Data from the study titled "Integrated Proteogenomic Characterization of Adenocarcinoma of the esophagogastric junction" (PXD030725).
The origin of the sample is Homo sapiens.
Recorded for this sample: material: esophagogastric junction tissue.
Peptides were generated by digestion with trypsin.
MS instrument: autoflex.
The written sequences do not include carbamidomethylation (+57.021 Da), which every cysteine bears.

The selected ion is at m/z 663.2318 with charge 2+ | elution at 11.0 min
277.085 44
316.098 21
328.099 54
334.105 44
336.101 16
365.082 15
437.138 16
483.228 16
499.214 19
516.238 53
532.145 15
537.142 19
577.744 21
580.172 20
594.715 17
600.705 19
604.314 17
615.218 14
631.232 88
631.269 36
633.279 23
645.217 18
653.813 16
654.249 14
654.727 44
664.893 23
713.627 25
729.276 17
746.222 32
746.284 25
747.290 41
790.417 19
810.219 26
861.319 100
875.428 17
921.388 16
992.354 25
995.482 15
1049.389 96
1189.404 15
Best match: M[+15.9949]EGMDDDPEDR, probability 0.99
Precursor error: -4.3 ppm; Explained intensity: 59%; Backbone bonds with an ion: 6 of 10; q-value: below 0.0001; Protein match: Tight junction protein 2 (TJP2, Q9UDY2); Residues the ladder does not order: M1-E2, P8-R11
Ion assignments:
277.085 44 b2
316.098 21 b3-H2O
328.099 54 unknown
334.105 44 b3
336.101 16 unknown
365.082 15 unknown
437.138 16 unknown
483.228 16 unknown
499.214 19 y4-NH3
516.238 53 y4
532.145 15 unknown
537.142 19 unknown
577.744 21 unknown
580.172 20 b5
594.715 17 unknown
600.705 19 unknown
604.314 17 unknown
615.218 14 unknown
631.232 88 parent-CH4SO 2+
631.269 36 y5
633.279 23 unknown
645.217 18 unknown
653.813 16 unknown
654.249 14 unknown
654.727 44 parent-NH3 2+
664.893 23 unknown
713.627 25 unknown
729.276 17 y6-NH3
746.222 32 b7-CH4SO
746.284 25 y6
747.290 41 unknown
790.417 19 unknown
810.219 26 b7
861.319 100 y7
875.428 17 unknown
921.388 16 unknown
992.354 25 y8
995.482 15 unknown
1049.389 96 y9
1189.404 15 unknown